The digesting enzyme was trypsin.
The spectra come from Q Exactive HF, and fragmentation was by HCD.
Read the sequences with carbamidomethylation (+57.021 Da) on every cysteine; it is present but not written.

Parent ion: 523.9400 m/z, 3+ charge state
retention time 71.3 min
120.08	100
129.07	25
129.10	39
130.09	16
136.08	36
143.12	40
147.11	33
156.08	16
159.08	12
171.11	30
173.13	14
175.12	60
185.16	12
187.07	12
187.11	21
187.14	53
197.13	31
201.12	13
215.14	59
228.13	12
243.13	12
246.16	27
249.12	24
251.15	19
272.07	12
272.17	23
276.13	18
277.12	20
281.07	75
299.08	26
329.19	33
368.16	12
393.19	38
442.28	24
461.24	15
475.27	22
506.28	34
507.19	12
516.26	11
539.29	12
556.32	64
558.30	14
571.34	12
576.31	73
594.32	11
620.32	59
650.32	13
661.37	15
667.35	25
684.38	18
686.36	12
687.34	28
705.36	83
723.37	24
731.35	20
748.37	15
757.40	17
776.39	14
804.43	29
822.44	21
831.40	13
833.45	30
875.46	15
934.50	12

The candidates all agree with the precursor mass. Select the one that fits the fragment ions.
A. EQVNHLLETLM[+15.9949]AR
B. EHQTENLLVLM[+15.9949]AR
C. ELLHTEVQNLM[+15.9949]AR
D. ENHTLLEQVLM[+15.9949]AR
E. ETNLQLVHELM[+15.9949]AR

Result: C, ELLHTEVQNLM[+15.9949]AR. Compare the matched b and y ions: 4 for A, 4 for B, 10 for C, 4 for D and 4 for E.

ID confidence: secure
Ions assigned:
175.12  y1
246.16  y2
393.19  y3
506.28  y4
620.32  y5
748.37  y6
243.13  b2
594.32  b5
723.37  b6
822.44  b7
329.19  y3-CH4SO
442.28  y4-CH4SO
556.32  y5-CH4SO
684.38  y6-CH4SO
731.35  y6-NH3
475.27  b4-H2O
576.31  b5-H2O
705.36  b6-H2O
804.43  b7-H2O
215.14  a2
368.16  HTE internal